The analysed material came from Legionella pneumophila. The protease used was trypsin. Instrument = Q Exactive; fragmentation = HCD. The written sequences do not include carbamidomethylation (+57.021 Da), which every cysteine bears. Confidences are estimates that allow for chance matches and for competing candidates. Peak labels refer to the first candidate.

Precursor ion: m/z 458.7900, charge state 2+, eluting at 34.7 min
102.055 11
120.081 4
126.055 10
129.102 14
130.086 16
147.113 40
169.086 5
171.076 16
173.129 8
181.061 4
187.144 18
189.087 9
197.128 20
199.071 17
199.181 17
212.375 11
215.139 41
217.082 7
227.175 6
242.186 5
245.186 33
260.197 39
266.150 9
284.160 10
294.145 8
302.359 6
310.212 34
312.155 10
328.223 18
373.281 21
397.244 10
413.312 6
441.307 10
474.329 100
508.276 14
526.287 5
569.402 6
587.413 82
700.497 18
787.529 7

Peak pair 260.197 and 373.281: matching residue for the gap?
A residue mass of 113.084, that of leucine or isoleucine (L/I), matches the observed gap of 113.084.

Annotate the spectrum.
{"y1": 147.113, "y2": 260.197, "y3": 373.281, "y4": 474.329, "y5": 587.413, "y6": 700.497, "y7": 787.529, "b2": 217.082, "y1-H2O": 129.102, "y1-NH3": 130.086, "y2-H2O": 242.186, "y5-H2O": 569.402, "b2-H2O": 199.071, "b3-H2O": 312.155, "b5-H2O": 526.287, "a1": 102.055, "a2": 189.087, "int IT-CO": 187.144, "int IT-H2O": 197.128, "int II-CO": 199.181, "int IT": 215.139, "int II": 227.175, "int IIT-H2O": 310.212, "int IIT": 328.223, "int IITL": 441.307}

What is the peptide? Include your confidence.
ESIITLIK
P(correct): 99%